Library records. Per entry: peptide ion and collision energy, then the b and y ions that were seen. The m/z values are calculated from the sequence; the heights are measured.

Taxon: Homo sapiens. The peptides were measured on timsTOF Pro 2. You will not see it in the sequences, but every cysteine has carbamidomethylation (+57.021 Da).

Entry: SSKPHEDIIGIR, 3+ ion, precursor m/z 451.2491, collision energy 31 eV
(345.224,44) (y3)
(391.177,67) (b7^2+)
(400.219,83) (b4)
(458.309,82) (y4)
(476.764,65) (y8^2+)
(525.291,95) (y9^2+)
(537.278,41) (b5)
(571.393,92) (y5)
(632.854,83) (y11^2+)
(666.321,20) (b6)
(686.420,50) (y6)
(781.348,100) (b7)
(815.462,44) (y7)
(952.521,8) (y8)
(1049.574,53) (y9)

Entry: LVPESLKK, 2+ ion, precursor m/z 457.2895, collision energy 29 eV
(213.160,24) (b2)
(275.208,34) (y2)
(388.292,4) (y3)
(475.324,36) (y4)
(604.366,25) (y5)
(701.419,100) (y6)
(800.488,18) (y7)

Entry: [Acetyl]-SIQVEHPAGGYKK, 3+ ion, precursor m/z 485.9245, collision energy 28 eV
(243.134,84) (b2)
(360.706,75) (y7^2+)
(371.193,61) (b3)
(429.235,32) (y8^2+)
(438.271,34) (y3)
(493.756,55) (y9^2+)
(495.293,49) (y4)
(543.291,64) (y10^2+)
(552.314,34) (y5)
(599.304,14) (b5)
(607.320,84) (y11^2+)
(623.351,13) (y6)
(663.862,55) (y12^2+)
(720.404,100) (y7)
(857.463,53) (y8)
(904.452,40) (b8)
(986.505,72) (y9)
(1085.574,38) (y10)

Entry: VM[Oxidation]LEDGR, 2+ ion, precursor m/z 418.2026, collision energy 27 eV
(232.140,19) (y2)
(347.167,21) (y3)
(360.195,26) (b3)
(476.210,42) (y4)
(589.294,100) (y5)
(736.329,39) (y6)

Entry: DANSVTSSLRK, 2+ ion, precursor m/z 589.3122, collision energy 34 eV
(301.114,42) (b3)
(388.146,33) (b4)
(416.298,62) (y3)
(487.215,5) (b5)
(503.330,36) (y4)
(588.262,23) (b6)
(590.362,37) (y5)
(691.410,100) (y6)
(762.326,25) (b8)
(790.478,20) (y7)
(877.510,47) (y8)
(991.553,21) (y9)
(1031.512,25) (b10)

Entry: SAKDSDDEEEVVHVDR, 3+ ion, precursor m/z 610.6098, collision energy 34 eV
(287.171,36) (b3)
(389.214,46) (y3)
(402.198,42) (b4)
(526.273,50) (y4)
(613.786,40) (y10^2+)
(625.342,33) (y5)
(671.299,33) (y11^2+)
(714.815,100) (y12^2+)
(719.284,29) (b7)
(721.307,6) (b13^2+)
(724.410,64) (y6)
(772.329,52) (y13^2+)
(836.376,53) (y14^2+)
(848.327,42) (b8)
(853.453,34) (y7)
(977.369,29) (b9)
(982.495,19) (y8)
(1106.412,20) (b10)
(1111.538,32) (y9)
(1205.480,16) (b11)

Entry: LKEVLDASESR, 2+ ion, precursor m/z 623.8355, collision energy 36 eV
(242.186,37) (b2)
(371.229,43) (b3)
(470.297,37) (b4)
(478.226,46) (y4)
(549.263,18) (y5)
(583.381,35) (b5)
(664.290,100) (y6)
(769.445,42) (b7)
(777.374,73) (y7)
(856.477,37) (b8)
(876.442,82) (y8)
(1005.485,41) (y9)
(1133.580,27) (y10)

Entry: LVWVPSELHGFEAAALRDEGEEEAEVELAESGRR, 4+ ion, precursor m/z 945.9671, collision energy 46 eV
(399.239,100) (b3)
(475.274,35) (y4)
(498.307,47) (b4)
(604.316,32) (y5)
(675.353,32) (y6)
(737.860,32) (y13^2+)
(788.437,24) (y7)
(830.892,46) (y15^2+)
(917.480,5) (y8)
(1061.578,23) (b9)
(1087.520,18) (y19^2+)
(1089.553,18) (b20^2+)
(1194.075,20) (y22^2+)
(1283.116,38) (b23^2+)
(1360.642,38) (y25^2+)

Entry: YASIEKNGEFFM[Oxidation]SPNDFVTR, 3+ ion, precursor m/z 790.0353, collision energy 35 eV
(235.108,81) (b2)
(424.717,90) (y7^2+)
(435.224,41) (b4)
(468.233,85) (y8^2+)
(522.303,65) (y4)
(541.750,75) (y9^2+)
(570.272,71) (b10^2+)
(615.285,45) (y10^2+)
(637.330,50) (y5)
(751.373,39) (y6)
(760.840,92) (b13^2+)
(781.851,40) (y13^2+)
(848.426,63) (y7)
(902.920,100) (y15^2+)
(935.458,40) (y8)
(967.441,92) (y16^2+)
(1082.494,42) (y9)
(1229.562,45) (y10)
(1562.694,41) (y13)

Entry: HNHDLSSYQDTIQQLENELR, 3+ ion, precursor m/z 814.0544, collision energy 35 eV
(417.246,36) (y3)
(477.707,93) (b8^2+)
(504.195,57) (b4)
(515.270,53) (y8^2+)
(531.289,60) (y4)
(541.736,35) (b9^2+)
(571.812,19) (y9^2+)
(599.250,63) (b10^2+)
(617.279,13) (b5)
(622.336,34) (y10^2+)
(649.773,93) (b11^2+)
(660.331,44) (y5)
(679.849,31) (y11^2+)
(704.311,19) (b6)
(706.315,93) (b12^2+)
(770.345,35) (b13^2+)
(773.415,23) (y6)
(791.343,19) (b7)
(825.410,27) (y13^2+)
(834.374,26) (b14^2+)
(890.916,24) (b15^2+)
(901.474,28) (y7)
(954.406,30) (b8)
(955.437,100) (b16^2+)
(968.984,24) (y16^2+)
(1012.459,31) (b17^2+)
(1029.532,24) (y8)
(1076.980,39) (b18^2+)
(1082.465,29) (b9)
(1133.522,34) (b19^2+)
(1142.616,15) (y9)
(1197.492,24) (b10)
(1243.664,9) (y10)
(1298.540,36) (b11)
(1358.691,11) (y11)
(1411.624,25) (b12)

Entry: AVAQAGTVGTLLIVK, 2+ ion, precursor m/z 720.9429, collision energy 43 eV
(370.208,9) (b4)
(441.246,63) (b5)
(498.267,41) (b6)
(585.433,56) (y5)
(686.481,27) (y6)
(698.383,15) (b8)
(743.503,100) (y7)
(842.571,8) (y8)
(943.619,65) (y9)
(1000.640,98) (y10)
(1071.677,44) (y11)
(1199.736,38) (y12)
(1270.773,77) (y13)

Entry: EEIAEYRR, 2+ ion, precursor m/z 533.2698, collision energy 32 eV
(259.092,83) (b2)
(443.214,85) (b4)
(494.283,41) (y3)
(623.326,68) (y4)
(694.363,34) (y5)
(735.320,48) (b6)
(807.447,55) (y6)
(891.421,100) (b7)

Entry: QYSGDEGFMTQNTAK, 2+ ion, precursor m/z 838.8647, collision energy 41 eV
(218.150,88) (y2)
(292.129,47) (b2)
(379.161,100) (b3)
(433.241,80) (y4)
(561.299,52) (y5)
(662.347,57) (y6)
(793.387,89) (y7)
(884.342,53) (b8)
(940.456,63) (y8)
(997.477,60) (y9)
(1126.520,42) (y10)
(1241.547,58) (y11)
(1298.568,41) (y12)
(1385.600,77) (y13)